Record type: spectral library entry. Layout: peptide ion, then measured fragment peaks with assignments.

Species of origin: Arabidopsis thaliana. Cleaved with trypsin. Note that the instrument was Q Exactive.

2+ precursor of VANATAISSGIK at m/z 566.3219
productMz 84.0814; height 84; ann K-NH3 immonium
productMz 85.0114; height 53
productMz 86.0969; height 124; ann L/I immonium
productMz 87.0558; height 41; ann N immonium
productMz 92.0168; height 201
productMz 96.8595; height 154
productMz 129.1026; height 64; ann y1-H2O
productMz 143.1181; height 147; ann a2
productMz 158.0925; height 58
productMz 160.0430; height 75
productMz 171.1131; height 197; ann b2
productMz 176.0202; height 59
productMz 178.0532; height 478
productMz 186.0873; height 60
productMz 192.0147; height 51
productMz 210.0054; height 67
productMz 210.0248; height 1000
productMz 212.0217; height 119
productMz 212.0403; height 67
productMz 256.2363; height 46
productMz 285.1549; height 117; ann b3
productMz 319.0259; height 43
productMz 472.2616; height 54; ann y10-H2O²⁺
productMz 491.2819; height 82; ann y5
productMz 604.3674; height 153; ann y6
productMz 675.4005; height 183; ann y7
productMz 776.4508; height 289; ann y8
productMz 847.4867; height 136; ann y9
productMz 944.5084; height 49; ann y10-NH3
productMz 961.5208; height 149; ann y10
productMz 962.5363; height 47
Certainty: 99%

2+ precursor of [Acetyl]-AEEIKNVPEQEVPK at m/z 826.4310
productMz 114.0549; height 47; ann b1
productMz 129.1021; height 119; ann y1-H2O
productMz 147.1129; height 58; ann y1
productMz 210.0251; height 1000
productMz 226.1547; height 90; ann y2-H2O
productMz 241.0821; height 25; ann int. EE-H2O
productMz 242.1857; height 28; ann int. IK
productMz 243.0974; height 141; ann b2
productMz 244.1653; height 559; ann y2
productMz 258.1083; height 25; ann int. EQ
productMz 259.0923; height 125; ann int. EE
productMz 343.2340; height 52; ann y3
productMz 355.1601; height 65; ann int. PEQ
productMz 372.1398; height 364; ann b3
productMz 404.0321; height 86
productMz 457.2280; height 24; ann a4
productMz 484.2031; height 104; ann int. PEQE
productMz 485.2243; height 111; ann b4
productMz 555.2783; height 26
productMz 583.2713; height 114; ann int. PEQEV
productMz 584.3342; height 48
productMz 696.3665; height 27
productMz 697.3159; height 20
productMz 709.3523; height 40; ann b6-H2O
productMz 710.3373; height 27; ann b6-NH3
productMz 727.3619; height 70; ann b6
productMz 796.3768; height 32
productMz 798.4326; height 29
productMz 808.4052; height 20
productMz 809.4059; height 40; ann b7-NH3
productMz 817.9104; height 36; ann prec-NH3²⁺
productMz 907.4532; height 21
productMz 924.4791; height 67
productMz 925.4948; height 94; ann y8
productMz 1037.5520; height 20
productMz 1039.5391; height 150; ann y9
productMz 1052.5245; height 35; ann b9
productMz 1167.6372; height 133; ann y10
productMz 1309.6217; height 59; ann b11
productMz 1408.6956; height 85; ann b12
Certainty: 99%

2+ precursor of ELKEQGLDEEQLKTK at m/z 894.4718
productMz 129.1025; height 1000; ann y1-H2O
productMz 147.1126; height 87; ann y1
productMz 178.0526; height 374
productMz 210.0251; height 460
productMz 236.0421; height 87
productMz 248.1606; height 144; ann y2
productMz 482.2613; height 305; ann b4-H2O
productMz 500.2736; height 182; ann b4
productMz 537.2068; height 667
productMz 668.8674; height 304
productMz 773.4091; height 293; ann y13²⁺
productMz 875.4871; height 127; ann y7
productMz 876.4573; height 767
productMz 885.4627; height 169; ann prec-H2O²⁺
productMz 885.9709; height 469; ann prec-NH3²⁺
productMz 948.0673; height 116
productMz 990.5175; height 170; ann y8
productMz 1160.6141; height 497; ann y10
productMz 1417.7263; height 149; ann y12
productMz 1418.7285; height 376
Certainty: 99%